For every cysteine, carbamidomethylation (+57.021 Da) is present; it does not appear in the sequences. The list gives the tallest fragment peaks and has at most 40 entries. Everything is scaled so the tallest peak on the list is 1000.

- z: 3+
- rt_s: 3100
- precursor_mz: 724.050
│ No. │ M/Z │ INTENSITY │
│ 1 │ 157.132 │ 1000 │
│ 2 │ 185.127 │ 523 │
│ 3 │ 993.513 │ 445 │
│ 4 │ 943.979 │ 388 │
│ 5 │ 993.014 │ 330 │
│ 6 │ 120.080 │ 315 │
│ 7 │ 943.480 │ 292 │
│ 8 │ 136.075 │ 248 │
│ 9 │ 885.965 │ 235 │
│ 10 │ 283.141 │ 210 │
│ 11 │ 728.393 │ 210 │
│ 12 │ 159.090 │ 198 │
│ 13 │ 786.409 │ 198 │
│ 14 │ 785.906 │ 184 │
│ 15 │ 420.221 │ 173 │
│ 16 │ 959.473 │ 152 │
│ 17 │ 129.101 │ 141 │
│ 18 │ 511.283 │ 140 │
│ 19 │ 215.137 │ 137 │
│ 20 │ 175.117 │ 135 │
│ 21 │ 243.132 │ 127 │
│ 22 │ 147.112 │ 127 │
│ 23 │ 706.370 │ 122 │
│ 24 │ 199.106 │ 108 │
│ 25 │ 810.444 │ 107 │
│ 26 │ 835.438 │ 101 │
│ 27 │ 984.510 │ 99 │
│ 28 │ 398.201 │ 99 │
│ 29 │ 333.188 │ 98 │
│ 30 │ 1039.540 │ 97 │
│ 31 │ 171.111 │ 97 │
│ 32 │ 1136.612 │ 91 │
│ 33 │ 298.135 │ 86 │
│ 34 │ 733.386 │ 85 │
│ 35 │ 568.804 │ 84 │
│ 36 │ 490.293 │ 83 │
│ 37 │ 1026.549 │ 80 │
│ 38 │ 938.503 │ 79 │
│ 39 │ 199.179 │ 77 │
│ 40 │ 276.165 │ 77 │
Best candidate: AIVDTVDNLLRPEALESWK at M+1
Estimated probability: 90%
PTMs: none | Molecular formula: C97H157N25O31 | Theoretical neutral mass: 2168.1477 Da | Intensity explained: 70% | Source protein: Adhesion G protein-coupled receptor L2 (ADGRL2, O95490) | Residues: 608-626 | Organism: Homo sapiens
Annotation: 129.101 is y1-H2O, 147.112 is y1, 157.132 is a2, 159.090 is Imm-W, 185.127 is b2, 215.137 is internal LE-CO, 243.132 is internal LE, 298.135 is internal PEA, 333.188 is y2, 420.221 is y3, 728.393 is y12²⁺, 733.386 is y6, 785.906 is y13²⁺, 786.409 is y13²⁺ 13C, 835.438 is y14²⁺, 885.965 is y15²⁺, 943.480 is y16²⁺, 943.979 is y16²⁺ 13C, 959.473 is y8, 984.510 is y17-NH3²⁺, 993.014 is y17²⁺, 993.513 is y17²⁺ 13C

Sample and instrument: The sample originates from Homo sapiens. Protease: trypsin. Acquired with HCD fragmentation.